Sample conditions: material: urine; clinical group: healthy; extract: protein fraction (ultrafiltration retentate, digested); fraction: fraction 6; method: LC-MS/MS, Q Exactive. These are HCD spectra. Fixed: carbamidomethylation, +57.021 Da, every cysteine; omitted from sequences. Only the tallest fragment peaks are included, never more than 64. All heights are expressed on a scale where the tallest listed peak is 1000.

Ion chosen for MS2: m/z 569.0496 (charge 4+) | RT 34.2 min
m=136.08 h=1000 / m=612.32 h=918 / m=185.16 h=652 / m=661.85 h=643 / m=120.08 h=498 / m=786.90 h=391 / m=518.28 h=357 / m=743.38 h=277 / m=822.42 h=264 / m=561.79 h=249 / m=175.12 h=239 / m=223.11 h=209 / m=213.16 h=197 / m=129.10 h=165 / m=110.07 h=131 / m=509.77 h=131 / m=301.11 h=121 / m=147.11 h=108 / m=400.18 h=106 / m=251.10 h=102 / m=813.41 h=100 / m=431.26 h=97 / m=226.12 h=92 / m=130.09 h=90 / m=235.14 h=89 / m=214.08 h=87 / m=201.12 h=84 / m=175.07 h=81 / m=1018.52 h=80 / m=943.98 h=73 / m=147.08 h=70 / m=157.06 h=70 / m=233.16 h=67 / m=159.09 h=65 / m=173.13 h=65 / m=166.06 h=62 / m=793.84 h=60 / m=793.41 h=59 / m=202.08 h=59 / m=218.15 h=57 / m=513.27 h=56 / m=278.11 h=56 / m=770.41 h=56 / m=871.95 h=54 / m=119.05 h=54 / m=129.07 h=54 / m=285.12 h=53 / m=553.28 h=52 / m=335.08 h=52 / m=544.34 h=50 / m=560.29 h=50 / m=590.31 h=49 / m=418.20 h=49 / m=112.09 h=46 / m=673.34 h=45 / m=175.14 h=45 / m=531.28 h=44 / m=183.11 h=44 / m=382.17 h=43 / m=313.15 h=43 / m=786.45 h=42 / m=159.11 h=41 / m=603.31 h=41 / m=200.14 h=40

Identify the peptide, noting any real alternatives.
VISSGSVASYVTSPQGFQFRR
P(correct): 99%
Could also be: none close

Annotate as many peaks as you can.
immonium R-NH3 = 112.09 | immonium F = 120.08 | immonium Y = 136.08 | internal SS-CO = 147.08 | internal SS-H2O = 157.06 | internal IS-CO = 173.13 | internal SS = 175.07 | y1 = 175.12 | internal IS-H2O = 183.11 | a2 = 185.16 | internal IS = 201.12 | b2 = 213.16 | internal SY-CO = 223.11 | internal PQ = 226.12 | internal SY = 251.10 | internal SPQ = 313.15 | y8-NH3^2 = 509.77 | b6-H2O = 513.27 | y8^2 = 518.28 | b6 = 531.28 | y9-NH3^2 = 553.28 | y9^2 = 561.79 | y10-H2O^2 = 603.31 | y10^2 = 612.32 | y11^2 = 661.85 | y12^2 = 743.38 | y13^2 = 786.90 | y6-NH3 = 793.41 | y14-H2O^2 = 813.41 | y14^2 = 822.42 | y15^2 = 871.95 | y17^2 = 943.98 | y8-NH3 = 1018.52

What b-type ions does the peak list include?
b2 and b6.

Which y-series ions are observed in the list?
y1, y8, y9, y10, y11, y12, y13, y14, y15 and y17.